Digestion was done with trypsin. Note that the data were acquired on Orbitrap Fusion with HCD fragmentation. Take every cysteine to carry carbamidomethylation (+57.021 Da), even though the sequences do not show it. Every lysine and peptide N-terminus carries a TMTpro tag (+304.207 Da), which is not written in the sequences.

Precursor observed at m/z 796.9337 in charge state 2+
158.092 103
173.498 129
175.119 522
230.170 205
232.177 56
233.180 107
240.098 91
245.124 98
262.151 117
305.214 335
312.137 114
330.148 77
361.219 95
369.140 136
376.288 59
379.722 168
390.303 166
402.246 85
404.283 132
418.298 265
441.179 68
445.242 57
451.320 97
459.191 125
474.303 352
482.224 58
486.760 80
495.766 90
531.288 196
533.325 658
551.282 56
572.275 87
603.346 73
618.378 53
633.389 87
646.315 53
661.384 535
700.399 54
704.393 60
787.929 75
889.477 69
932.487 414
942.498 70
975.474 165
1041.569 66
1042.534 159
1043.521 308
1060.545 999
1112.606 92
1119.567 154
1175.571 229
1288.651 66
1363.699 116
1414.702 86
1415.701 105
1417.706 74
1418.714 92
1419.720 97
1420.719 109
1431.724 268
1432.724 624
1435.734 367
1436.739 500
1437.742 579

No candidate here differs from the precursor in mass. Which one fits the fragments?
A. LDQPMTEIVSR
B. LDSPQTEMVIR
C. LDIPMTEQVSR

Choice A (LDQPMTEIVSR). The number of matched b and y ions is 14 for A, 5 for B and 7 for C.

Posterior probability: 99%
Assignments: 1060.545 = y9; 533.325 = b2; 661.384 = b3; 175.119 = y1; 932.487 = y8; 474.303 = y4; 305.214 = cleaved tag; 1043.521 = y9-NH3; 418.298 = b1; 1175.571 = y10; 390.303 = a1; 1042.534 = y9-H2O; 1119.567 = b7; 459.191 = internal PMTE; 262.151 = y2; 312.137 = internal PMT-H2O; 158.092 = y1-NH3; 245.124 = y2-NH3; 361.219 = y3; 633.389 = a3; 572.275 = internal PMTEI; 330.148 = internal PMT; 787.929 = precursor-H2O^2; 603.346 = y5; 889.477 = b5; 704.393 = y6
Probable second peptide in the scan: VVDSIEDEVQR [z=2] - 402.246 = y3; 531.288 = y4; 618.378 = b3; 646.315 = y5; 975.474 = y8